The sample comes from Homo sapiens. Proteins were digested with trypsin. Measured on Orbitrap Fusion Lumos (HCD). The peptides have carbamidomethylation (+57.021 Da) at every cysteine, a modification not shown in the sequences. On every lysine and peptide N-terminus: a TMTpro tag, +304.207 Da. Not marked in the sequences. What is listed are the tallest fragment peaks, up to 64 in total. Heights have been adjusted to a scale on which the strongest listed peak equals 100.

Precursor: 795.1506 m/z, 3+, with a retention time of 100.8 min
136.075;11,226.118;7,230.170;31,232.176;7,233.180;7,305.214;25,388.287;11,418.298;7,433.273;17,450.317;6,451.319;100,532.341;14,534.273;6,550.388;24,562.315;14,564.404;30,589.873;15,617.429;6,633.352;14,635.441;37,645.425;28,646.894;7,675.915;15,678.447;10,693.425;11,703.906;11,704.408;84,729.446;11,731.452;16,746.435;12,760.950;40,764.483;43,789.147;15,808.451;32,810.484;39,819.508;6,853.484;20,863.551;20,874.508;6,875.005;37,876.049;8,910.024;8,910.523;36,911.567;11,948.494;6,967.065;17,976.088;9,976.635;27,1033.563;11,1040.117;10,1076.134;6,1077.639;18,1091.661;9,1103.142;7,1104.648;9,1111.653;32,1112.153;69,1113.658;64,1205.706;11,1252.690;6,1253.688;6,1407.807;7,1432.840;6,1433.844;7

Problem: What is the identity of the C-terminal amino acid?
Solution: K, lysine.

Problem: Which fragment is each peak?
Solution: whole tag at 305.21; b1 at 433.27; y1 at 451.32; b2 at 562.32; y2 at 564.40; b5^2 at 589.87; y3-18 at 617.43; b3 at 633.35; y3 at 635.44; b6^2 at 646.89; b7^2 at 704.41; b4 at 746.44; b8^2 at 760.95; y4 at 764.48; precursor-18^3 at 789.15; b9^2 at 810.48; y9^2 at 819.51; y5 at 863.55; b10^2 at 875.01; y10^2 at 876.05; b11^2 at 910.52; y11^2 at 911.57; b12^2 at 967.07; y12^2 at 976.09; y6 at 976.64; y7 at 1091.66; y8 at 1205.71; b7 at 1407.81

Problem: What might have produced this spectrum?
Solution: QEALKNDLVEALK, 99%

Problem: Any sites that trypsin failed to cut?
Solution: 1 left uncut: after K5.

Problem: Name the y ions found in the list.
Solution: y1, y2, y3, y4, y5, y6, y7, y8, y9, y10, y11 and y12.

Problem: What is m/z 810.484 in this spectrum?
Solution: That peak, m/z 810.484, is b9^2: the first 9 residues (QEALKNDLV), charge 2+.

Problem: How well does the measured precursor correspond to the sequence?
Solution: Taking 795.1507 as the calculated m/z, the error equals -0.2 ppm.